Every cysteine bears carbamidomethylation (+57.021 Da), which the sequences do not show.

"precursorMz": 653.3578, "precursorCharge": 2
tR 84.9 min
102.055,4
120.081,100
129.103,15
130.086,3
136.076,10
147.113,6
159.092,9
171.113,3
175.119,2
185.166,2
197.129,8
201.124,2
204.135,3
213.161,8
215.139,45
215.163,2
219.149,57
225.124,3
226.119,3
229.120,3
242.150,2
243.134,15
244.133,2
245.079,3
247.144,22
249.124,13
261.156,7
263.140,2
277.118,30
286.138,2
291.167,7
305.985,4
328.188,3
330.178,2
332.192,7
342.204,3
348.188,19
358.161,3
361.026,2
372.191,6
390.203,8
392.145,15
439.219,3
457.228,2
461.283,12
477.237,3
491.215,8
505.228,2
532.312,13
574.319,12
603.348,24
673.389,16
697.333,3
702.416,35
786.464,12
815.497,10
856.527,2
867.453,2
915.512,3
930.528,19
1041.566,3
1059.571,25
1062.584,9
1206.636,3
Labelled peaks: 120.08 F immonium, 219.15 a2, 702.42 y8, 277.12 int(FE), 1059.57 y11, 603.35 y7, 247.14 b2, 348.19 y4, 930.53 y10, 129.10 y1-H2O, 392.15 int(FED), 532.31 y6, 249.12 int(FE-CO), 815.50 y9, 491.22 b4, 213.16 int(IV), 291.17 y3, 147.11 y1, 102.06 E immonium, 328.19 int(DIV), 204.14 y2, 171.11 int(VA), 1041.57 y11-H2O, 358.16 int(EDI), 1206.64 y12, 245.08 int(ED), 229.12 int(DI), 130.09 y1-NH3, 330.18 y4-H2O, 457.23 int(EDIV), 201.12 int(DI-CO), 185.17 int(IV-CO), 505.23 int(FEDI), 242.15 int(VAA)
Proposed peptide: VFEDIVAALGSGK [firm, 99%]
Elemental formula: C59H96N14O19 | Mass error: +2.6 ppm | Matched intensity: 68% | Backbone bonds with an ion: 11 of 12 | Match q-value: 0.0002 | From protein: Adenylate kinase (adk, Q18CH9) | Protein positions: 204-216

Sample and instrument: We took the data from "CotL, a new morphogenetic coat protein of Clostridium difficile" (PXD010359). Species: Clostridioides difficile 630. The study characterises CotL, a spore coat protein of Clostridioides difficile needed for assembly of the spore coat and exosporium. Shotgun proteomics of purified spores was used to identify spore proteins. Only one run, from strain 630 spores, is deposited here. Sample conditions: strain: 630; material: spores; extract: total spore proteins, urea 8 M. Enzyme: trypsin. Instrument used: Q Exactive HF. Fragmentation used: HCD.